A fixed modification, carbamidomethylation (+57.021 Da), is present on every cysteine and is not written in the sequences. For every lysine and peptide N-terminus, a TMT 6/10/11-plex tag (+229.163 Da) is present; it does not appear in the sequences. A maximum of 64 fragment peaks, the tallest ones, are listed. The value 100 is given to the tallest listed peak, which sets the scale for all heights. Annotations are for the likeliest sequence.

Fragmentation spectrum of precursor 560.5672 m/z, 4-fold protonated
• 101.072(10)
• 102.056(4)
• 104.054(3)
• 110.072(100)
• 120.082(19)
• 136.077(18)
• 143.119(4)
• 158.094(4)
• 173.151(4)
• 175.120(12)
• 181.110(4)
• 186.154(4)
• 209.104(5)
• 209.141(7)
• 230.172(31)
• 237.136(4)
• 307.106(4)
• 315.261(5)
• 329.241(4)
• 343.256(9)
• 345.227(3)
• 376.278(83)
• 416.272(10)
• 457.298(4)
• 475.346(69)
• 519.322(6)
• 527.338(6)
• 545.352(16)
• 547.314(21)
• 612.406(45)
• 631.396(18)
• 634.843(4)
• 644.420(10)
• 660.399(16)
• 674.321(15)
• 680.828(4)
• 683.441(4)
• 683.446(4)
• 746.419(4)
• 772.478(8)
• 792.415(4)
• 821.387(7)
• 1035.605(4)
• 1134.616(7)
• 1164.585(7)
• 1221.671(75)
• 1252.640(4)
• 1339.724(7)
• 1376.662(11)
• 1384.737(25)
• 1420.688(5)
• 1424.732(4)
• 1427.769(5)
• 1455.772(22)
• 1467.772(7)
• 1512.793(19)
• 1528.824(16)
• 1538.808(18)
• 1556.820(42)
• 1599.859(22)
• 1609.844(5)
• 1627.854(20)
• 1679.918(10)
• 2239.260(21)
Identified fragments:
101.072 → Q immonium
110.072 → H immonium
136.077 → Y immonium
181.110 → int AH-CO
209.104 → int AH
209.141 → int HV-CO
230.172 → tag ion
237.136 → int HV
315.261 → a1
343.256 → b1
376.278 → y1
475.346 → y2
527.338 → b3-H2O
545.352 → b3
612.406 → y3
634.843 → y9^2
644.420 → b4
683.441 → y4
772.478 → b5
1221.671 → b9
1339.724 → y10
1384.737 → b10
1427.769 → a11
1455.772 → b11
1467.772 → y11
1528.824 → a12
1538.808 → b12-H2O
1556.820 → b12
1599.859 → a13
1609.844 → b13-H2O
1627.854 → b13
2239.260 → precursor
First choice: ITTVQQAIDYATAHVK and a sodium ion in place of a proton (+21.982 Da), position not fixed by the fragments
Certainty: 0.90

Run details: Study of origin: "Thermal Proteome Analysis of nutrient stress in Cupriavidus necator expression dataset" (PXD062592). The biological source of the sample is Cupriavidus necator H16. The sample: strain: H16; material: cells. Proteolysis was carried out with trypsin. Spectrometer: Q Exactive. Fragment m/z values are singly charged equivalents where a charge could be assigned, and as recorded otherwise.